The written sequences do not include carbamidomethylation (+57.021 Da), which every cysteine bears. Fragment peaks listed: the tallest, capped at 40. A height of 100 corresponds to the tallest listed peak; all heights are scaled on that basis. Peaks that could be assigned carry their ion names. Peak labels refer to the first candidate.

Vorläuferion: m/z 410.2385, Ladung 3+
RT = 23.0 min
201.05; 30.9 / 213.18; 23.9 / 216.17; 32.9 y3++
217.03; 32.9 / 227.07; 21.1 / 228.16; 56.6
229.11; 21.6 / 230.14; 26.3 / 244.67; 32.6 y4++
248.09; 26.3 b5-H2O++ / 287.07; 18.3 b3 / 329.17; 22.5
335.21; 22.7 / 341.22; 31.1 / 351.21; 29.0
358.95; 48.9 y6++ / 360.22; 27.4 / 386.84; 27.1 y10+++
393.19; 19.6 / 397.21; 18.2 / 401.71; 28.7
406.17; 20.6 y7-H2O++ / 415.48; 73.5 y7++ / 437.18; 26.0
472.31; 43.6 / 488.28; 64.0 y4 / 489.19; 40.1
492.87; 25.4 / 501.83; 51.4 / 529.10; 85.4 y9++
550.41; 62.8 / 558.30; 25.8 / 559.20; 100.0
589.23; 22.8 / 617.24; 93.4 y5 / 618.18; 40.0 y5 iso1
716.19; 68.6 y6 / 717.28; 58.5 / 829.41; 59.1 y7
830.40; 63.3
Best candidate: ATNILVEGQRK (99%)
Bond coverage: 8 of 10; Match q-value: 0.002; Protein: Uncharacterized metallophosphoesterase-like protein YydB (yydB, Q45600); Position in protein: 117-127; Stretches of unproven order: Q9-K11

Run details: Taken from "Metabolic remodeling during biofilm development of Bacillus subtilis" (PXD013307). In terms of species, the sample is from Bacillus subtilis subsp. subtilis NCIB 3610 = ATCC 6051 = DSM 10. Experimental condition: strain: NCIB 3610; material: pellicle biofilm cells; time: 32 h. The proteins were cleaved with trypsin. The data were collected using HCD fragmentation. Expect fragment mass errors of up to 0.5 m/z.